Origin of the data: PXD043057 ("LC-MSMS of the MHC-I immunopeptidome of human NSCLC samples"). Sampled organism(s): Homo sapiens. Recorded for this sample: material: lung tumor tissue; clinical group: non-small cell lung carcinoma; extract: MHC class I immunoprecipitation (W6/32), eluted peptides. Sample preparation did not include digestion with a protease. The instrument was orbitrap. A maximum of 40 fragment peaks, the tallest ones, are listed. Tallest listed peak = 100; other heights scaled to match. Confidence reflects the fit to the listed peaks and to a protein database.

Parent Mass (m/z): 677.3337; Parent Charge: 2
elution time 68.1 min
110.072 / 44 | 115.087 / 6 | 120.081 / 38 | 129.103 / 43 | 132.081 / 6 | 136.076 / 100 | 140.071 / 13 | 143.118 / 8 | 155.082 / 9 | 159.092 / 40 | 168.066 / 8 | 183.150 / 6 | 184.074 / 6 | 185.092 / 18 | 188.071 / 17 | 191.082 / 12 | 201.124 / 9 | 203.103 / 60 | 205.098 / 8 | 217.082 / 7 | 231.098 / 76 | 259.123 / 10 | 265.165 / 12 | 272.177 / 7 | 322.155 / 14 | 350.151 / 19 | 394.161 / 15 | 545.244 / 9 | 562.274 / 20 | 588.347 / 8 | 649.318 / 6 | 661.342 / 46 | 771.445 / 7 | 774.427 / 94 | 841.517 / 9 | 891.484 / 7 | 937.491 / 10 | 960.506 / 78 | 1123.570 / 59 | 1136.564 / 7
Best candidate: TEYWIVRNSW - 99%
Monoisotopic mass: 1352.6513 Da | Mass error: +1.1 ppm | Backbone bonds with an ion: 6 of 9 | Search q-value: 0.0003 | Source protein: Cathepsin Z (CTSZ, Q9UBR2) | Location: 254-263
Peak annotations:
y1: 205.098
y4: 562.274
y5: 661.342
y6: 774.427
y7: 960.506
y8: 1123.570
b2: 231.098
b3: 394.161
y4-NH3: 545.244
a2: 203.103
YW-CO internal: 322.155
YW internal: 350.151
Imm-Y: 136.076
Imm-W: 159.092